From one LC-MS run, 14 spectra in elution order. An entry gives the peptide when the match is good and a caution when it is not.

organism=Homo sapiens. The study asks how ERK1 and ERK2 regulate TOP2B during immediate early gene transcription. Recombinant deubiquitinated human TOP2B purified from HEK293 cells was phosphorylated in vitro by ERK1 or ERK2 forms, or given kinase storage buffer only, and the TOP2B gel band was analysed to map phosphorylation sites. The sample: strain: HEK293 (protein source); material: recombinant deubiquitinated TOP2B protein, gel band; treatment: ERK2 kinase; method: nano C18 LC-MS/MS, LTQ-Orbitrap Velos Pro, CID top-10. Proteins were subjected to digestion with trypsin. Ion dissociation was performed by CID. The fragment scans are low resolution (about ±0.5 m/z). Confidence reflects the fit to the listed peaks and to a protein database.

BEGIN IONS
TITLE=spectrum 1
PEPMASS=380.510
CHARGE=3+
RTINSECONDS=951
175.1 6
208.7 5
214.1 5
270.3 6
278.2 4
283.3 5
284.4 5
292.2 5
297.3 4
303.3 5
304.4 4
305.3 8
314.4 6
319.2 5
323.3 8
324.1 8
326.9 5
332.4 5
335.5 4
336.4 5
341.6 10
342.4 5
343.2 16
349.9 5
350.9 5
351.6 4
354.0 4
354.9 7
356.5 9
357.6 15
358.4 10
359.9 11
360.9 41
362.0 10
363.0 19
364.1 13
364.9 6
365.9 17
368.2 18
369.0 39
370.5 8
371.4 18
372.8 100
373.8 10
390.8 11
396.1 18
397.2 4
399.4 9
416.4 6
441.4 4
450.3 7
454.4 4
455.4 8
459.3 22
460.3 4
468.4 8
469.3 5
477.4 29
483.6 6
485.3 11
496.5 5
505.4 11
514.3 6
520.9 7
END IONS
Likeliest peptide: GREVNDLKR with an iron(III) ion in place of three protons (+52.911 Da) (unlocalised) (prob. 0.90)
Peak assignments:
ion	m/z
y1	175.1
y2	303.3
y6++	372.8
b2	214.1
b3	396.1
b5++	305.3
b3 M+1	397.2

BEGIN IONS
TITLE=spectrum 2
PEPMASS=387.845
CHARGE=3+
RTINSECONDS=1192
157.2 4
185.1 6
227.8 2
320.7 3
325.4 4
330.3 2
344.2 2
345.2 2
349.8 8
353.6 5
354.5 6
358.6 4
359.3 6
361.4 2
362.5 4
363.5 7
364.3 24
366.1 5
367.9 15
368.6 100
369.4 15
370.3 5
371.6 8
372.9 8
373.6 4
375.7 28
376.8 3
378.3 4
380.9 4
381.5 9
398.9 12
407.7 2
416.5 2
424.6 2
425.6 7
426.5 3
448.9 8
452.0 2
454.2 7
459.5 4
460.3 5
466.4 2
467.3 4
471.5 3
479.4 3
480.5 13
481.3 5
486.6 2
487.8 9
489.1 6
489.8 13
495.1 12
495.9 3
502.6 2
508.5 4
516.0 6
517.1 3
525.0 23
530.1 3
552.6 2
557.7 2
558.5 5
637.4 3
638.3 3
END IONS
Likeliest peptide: LAQAEAAGLHK, carrying an iron(III) ion in place of three protons (+52.911 Da) at an undetermined site (prob. 0.90)
Peak assignments:
ion	m/z
y4	454.2
y10++	525.0
b2	185.1

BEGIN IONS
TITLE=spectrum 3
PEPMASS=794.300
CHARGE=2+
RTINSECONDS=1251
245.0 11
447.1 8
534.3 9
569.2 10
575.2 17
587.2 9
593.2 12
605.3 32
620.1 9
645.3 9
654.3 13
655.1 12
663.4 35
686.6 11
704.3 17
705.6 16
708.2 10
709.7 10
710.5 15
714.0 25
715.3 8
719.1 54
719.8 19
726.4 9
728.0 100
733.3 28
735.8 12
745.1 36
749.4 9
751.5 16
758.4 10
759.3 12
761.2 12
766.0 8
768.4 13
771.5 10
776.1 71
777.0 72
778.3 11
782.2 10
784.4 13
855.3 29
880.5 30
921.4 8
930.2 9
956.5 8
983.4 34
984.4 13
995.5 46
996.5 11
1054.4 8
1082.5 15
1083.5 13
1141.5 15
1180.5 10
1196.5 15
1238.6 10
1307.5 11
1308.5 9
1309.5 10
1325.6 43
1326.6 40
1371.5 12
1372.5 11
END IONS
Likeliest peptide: SEDDSAKFDSNEED (prob. 0.99)
Peak assignments:
ion	m/z
y5	593.2
y6	708.2
y7	855.3
y8	983.4
y10	1141.5
y12	1371.5
y12++	686.6
b4	447.1
b5	534.3
b6	605.3
b7	733.3
b8	880.5
b9	995.5
b10	1082.5
b11	1196.5
b12	1325.6
b12++	663.4
b13++	728.0
y5-H2O	575.2
y11-H2O	1238.6
b6-H2O	587.2
b7-H2O	715.3
b12-H2O	1307.5
y8 M+1	984.4
b9 M+1	996.5
b10 M+1	1083.5
b12 M+1	1326.6
y12 M+1	1372.5

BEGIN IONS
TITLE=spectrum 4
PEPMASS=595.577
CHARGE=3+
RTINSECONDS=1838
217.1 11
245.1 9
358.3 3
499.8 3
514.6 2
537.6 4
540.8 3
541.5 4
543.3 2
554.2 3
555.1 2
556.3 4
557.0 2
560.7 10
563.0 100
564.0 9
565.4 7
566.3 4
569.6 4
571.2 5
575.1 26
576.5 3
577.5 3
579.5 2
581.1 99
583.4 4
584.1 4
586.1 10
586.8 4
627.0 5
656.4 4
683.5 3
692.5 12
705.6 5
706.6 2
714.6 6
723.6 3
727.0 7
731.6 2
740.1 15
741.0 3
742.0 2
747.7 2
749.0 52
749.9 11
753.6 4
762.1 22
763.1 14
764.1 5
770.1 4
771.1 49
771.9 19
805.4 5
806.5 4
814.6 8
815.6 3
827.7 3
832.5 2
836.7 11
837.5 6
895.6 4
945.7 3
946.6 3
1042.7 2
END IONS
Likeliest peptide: IMIMTDQDQDGSHIK, carrying an iron(III) ion in place of three protons (+52.911 Da) at an undetermined site (prob. 0.90)
Peak assignments:
ion	m/z
y6	656.4
y9++	540.8
y13++	771.1
y14++	836.7
b2	245.1
b3	358.3
a2	217.1
y13-H2O++ or y13-NH3++	762.1

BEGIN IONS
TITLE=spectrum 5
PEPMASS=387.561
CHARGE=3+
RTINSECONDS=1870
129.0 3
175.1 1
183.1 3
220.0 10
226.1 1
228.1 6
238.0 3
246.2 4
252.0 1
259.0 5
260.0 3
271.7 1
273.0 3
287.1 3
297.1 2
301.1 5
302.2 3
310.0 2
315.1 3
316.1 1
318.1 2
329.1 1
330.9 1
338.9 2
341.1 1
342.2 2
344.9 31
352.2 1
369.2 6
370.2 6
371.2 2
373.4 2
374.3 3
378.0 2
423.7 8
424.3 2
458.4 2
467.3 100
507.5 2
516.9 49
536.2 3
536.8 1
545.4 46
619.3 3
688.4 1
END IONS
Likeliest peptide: AGVSVKPFQ[Deamidated]VK (prob. 0.95)
Peak assignments:
ion	m/z
y2	246.2
y5	619.3
y6++	374.3
y7++	423.7
y8++	467.3
y9++	516.9
y9+++	344.9
y10++	545.4
b4	315.1
b4-H2O	297.1

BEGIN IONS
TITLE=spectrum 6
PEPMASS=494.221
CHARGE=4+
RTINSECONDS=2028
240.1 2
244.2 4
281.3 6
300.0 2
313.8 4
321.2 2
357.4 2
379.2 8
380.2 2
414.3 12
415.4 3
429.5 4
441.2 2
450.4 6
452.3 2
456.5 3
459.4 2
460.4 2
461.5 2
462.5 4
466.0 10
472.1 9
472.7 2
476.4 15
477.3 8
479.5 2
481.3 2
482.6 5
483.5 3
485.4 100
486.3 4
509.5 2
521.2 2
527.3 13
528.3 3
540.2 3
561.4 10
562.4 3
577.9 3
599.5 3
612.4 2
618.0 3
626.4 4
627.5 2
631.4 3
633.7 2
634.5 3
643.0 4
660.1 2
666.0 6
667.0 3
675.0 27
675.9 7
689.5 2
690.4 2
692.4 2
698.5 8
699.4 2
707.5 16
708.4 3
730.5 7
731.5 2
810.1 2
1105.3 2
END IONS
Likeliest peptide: KVVEAVNSDSDSEFGIPK and an iron(III) ion in place of three protons (+52.911 Da), position not fixed by the fragments (prob. 0.90)
Peak assignments:
ion	m/z
y2	244.2
y3	357.4
y4	414.3
y5	561.4
y5++	281.3
y11++	618.0
y12++	675.0
b5	527.3
b6	626.4
b6++	313.8
b9++	472.1
b11++	599.5
b12++	643.0
b13++	707.5
b13-H2O++	698.5
y4 M+1	415.4
b5 M+1	528.3
y5 M+1	562.4
b6 M+1	627.5

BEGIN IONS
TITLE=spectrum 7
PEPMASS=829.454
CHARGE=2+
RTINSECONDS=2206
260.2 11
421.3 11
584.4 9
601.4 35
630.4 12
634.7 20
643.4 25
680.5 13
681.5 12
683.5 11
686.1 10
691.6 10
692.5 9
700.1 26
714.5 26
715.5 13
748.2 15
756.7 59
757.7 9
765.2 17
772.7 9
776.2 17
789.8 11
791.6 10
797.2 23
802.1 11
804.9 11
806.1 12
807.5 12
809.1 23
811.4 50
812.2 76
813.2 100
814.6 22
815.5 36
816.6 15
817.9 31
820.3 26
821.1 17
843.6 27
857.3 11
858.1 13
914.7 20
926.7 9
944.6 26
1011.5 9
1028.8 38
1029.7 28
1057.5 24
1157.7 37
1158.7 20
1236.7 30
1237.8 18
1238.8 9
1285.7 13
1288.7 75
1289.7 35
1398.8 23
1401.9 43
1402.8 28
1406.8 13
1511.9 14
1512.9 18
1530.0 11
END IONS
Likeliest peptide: KQIMENAEINNIIK (prob. 0.99)
Peak assignments:
ion	m/z
y2	260.2
y5	601.4
y6	714.5
y7	843.6
y8	914.7
y9	1028.8
y10	1157.7
y11	1288.7
y12	1401.9
y13	1530.0
b5	630.4
b7	815.5
b8	944.6
b9	1057.5
b11	1285.7
b12	1398.8
b12++	700.1
b13	1511.9
y5-NH3	584.4
y9-NH3	1011.5
y13-NH3	1512.9
b13++ or y13-H2O++	756.7
y6 M+1	715.5
b7 M+1	816.6
y9 M+1	1029.7
y10 M+1	1158.7
y11 M+1	1289.7
y12 M+1	1402.8

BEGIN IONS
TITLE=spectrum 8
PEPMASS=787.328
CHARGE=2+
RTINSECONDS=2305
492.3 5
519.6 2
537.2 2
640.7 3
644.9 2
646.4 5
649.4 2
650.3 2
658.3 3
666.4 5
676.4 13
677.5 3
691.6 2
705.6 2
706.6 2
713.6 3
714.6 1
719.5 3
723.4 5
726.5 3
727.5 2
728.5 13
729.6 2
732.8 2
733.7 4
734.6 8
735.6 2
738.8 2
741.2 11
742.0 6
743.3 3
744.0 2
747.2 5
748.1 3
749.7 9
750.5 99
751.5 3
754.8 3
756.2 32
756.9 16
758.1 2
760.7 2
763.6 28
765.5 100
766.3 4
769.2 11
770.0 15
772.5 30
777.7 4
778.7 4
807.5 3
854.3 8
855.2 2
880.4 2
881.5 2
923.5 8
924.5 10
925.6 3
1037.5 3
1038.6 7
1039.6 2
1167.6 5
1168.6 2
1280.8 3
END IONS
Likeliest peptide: LQLEETMPSPYGR with an iron(III) ion in place of three protons (+52.911 Da) (unlocalised) (prob. 0.35) / another sequence or form (prob. 0.65)
Peak assignments:
ion	m/z
y4	492.3
y6	676.4
y7	807.5
y9	1037.5
b4	537.2
b5	666.4
b7-H2O	880.4
y6 M+1	677.5

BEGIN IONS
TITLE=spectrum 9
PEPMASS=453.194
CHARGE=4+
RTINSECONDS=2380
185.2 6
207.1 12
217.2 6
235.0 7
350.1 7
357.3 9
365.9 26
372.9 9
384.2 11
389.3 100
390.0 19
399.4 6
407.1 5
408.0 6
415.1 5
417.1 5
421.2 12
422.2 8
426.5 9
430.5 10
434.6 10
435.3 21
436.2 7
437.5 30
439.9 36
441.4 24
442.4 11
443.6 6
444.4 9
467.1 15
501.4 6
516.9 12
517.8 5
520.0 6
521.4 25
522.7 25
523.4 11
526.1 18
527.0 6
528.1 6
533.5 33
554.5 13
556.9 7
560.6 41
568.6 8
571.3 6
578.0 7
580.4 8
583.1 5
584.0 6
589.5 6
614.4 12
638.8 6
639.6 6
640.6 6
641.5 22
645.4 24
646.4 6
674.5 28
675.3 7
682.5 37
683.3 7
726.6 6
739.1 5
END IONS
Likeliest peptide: MLDGLDPHPM[Oxidation]LPNYK and an iron(III) ion in place of three protons (+52.911 Da), position not fixed by the fragments (prob. 0.90)
Peak assignments:
ion	m/z
y4	521.4
y7++	439.9
y9++	556.9
y13+++	522.7
y14+++	560.6
b4	417.1
b8++	467.1
b11++	645.4
b7-H2O++	389.3
a2	217.2

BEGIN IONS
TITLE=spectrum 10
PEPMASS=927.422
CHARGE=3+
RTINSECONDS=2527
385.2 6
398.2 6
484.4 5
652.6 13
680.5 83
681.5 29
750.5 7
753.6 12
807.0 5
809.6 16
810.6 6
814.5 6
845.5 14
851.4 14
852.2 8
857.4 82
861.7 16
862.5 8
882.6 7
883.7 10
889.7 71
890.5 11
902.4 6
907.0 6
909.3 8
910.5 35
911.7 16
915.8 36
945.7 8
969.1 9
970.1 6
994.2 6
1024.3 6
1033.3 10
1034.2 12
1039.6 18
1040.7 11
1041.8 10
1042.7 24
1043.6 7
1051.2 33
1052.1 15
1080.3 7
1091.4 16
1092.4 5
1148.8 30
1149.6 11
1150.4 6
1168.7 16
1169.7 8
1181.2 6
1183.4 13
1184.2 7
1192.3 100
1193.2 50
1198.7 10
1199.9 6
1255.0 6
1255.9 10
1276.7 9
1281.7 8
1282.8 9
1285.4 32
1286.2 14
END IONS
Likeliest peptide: not identified

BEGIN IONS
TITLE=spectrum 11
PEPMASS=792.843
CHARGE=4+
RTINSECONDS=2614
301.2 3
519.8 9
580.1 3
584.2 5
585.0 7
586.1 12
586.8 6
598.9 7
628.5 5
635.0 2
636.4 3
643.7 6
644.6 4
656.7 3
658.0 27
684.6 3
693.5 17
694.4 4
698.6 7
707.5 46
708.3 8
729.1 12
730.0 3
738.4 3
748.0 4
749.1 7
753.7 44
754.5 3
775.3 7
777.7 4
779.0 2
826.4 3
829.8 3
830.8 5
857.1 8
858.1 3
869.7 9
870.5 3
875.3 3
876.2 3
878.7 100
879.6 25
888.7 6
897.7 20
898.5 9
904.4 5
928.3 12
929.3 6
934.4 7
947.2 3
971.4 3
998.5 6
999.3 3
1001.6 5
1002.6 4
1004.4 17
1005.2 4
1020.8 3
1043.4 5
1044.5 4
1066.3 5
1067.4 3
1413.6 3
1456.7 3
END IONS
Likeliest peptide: ASPITNDGEDEFVPSDGLDKDEYTFSPGK, carrying a calcium ion in place of two protons (+37.947 Da) at an undetermined site (prob. 0.90)
Peak assignments:
ion	m/z
y3	301.2
y6	636.4
y9	1043.4
y13	1456.7
y13++	729.1
y15++	829.8
y16++	878.7
y18++	1001.6
y27+++	1004.4
b10++	519.8
b12++	658.0
b13	1413.6
b13++	707.5
y16-H2O++	869.7
b8-H2O	738.4
y16+++ or y10++	586.1
y17++ or y8	928.3
y9 M+1	1044.5

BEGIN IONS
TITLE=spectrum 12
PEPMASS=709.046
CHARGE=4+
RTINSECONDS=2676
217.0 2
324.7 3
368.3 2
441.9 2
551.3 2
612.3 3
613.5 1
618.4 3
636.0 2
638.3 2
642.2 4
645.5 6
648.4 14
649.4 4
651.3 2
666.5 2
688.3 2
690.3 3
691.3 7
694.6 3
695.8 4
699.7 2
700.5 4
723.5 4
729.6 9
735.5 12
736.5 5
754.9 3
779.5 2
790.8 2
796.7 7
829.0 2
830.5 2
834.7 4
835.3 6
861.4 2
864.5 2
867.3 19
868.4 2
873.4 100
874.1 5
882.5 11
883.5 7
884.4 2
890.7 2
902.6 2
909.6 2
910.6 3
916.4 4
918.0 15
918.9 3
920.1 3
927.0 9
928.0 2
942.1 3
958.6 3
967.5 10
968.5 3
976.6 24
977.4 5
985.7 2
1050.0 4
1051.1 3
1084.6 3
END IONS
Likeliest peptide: SEDDSAKFDSNEEDSASVFSPSFGLK and a calcium ion in place of two protons (+37.947 Da), position not fixed by the fragments (prob. 0.90)
Peak assignments:
ion	m/z
y6	648.4
y7	735.5
y8	882.5
y13++	690.3
y14++	754.9
y17++	920.1
y24+++	873.4
b17++	927.0
b18++	976.6
b19++	1050.0
b17-H2O++	918.0
y16-H2O++ or y24-H2O+++	867.3
b18-H2O++ or a9	967.5
y6 M+1	649.4
y7 M+1	736.5

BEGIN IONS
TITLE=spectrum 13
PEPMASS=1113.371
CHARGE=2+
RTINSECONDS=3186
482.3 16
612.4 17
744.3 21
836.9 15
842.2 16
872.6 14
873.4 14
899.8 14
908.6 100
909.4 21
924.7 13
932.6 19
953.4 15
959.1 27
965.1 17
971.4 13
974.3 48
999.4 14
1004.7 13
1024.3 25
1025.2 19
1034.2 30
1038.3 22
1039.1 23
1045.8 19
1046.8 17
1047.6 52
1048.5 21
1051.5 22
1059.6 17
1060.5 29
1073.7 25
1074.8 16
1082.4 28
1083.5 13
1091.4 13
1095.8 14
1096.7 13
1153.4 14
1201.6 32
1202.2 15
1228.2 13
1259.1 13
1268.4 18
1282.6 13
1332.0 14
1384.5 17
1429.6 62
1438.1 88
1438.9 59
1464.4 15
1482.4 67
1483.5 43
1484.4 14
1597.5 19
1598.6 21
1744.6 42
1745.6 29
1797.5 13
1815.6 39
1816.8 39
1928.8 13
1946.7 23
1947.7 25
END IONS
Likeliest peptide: YFAESDEEEDDVDFAMFN with an iron(III) ion in place of three protons (+52.911 Da) (unlocalised) (prob. 0.90)
Peak assignments:
ion	m/z
y4	482.3
y6	744.3
y9	1073.7
y11	1384.5
b7	842.2
b8	1024.3
b9	1153.4
b10	1268.4
b12	1482.4
b13	1597.5
b14	1744.6
b15	1815.6
b16	1946.7
y5-NH3	612.4
b12-H2O	1464.4
b15-H2O	1797.5
b16-H2O	1928.8
b8 M+1	1025.2
y9 M+1	1074.8
b12 M+1	1483.5
b13 M+1	1598.6
b14 M+1	1745.6
b15 M+1	1816.8
b16 M+1	1947.7

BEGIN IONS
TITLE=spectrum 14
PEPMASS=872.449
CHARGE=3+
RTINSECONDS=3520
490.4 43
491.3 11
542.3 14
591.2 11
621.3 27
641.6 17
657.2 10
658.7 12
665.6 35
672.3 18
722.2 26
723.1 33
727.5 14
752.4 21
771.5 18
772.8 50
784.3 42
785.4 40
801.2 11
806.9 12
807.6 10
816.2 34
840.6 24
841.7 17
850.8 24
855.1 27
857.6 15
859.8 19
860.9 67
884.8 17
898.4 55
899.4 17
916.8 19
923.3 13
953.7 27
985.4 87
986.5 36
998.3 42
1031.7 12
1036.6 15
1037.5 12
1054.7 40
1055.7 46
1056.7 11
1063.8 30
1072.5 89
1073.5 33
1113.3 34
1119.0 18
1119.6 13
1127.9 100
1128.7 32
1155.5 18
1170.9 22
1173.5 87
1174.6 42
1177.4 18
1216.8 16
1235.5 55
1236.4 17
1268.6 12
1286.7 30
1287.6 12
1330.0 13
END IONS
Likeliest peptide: KVYVPALIFGQLLTSSNYDDDEK (prob. 0.99)
Peak assignments:
ion	m/z
y5	621.3
y6	784.3
y7	898.4
y8	985.4
y9	1072.5
y10	1173.5
y11	1286.7
y16++	923.3
y19++	1063.8
b4	490.4
b7	771.5
b8	884.8
b9	1031.7
b11	1216.8
b12	1330.0
b12++	665.6
b13++	722.2
b14++	772.8
b15++	816.2
b16++	859.8
b17++	916.8
b18++	998.3
b19++	1055.7
b21++	1170.9
b22++	1235.5
y10-H2O	1155.5
y11-H2O	1268.6
y15-H2O++	857.6
b16-H2O++	850.8
y20++ or b20++	1113.3
b4 M+1	491.3
y7 M+1	899.4
y8 M+1	986.5
y9 M+1	1073.5
y10 M+1	1174.6
y11 M+1	1287.6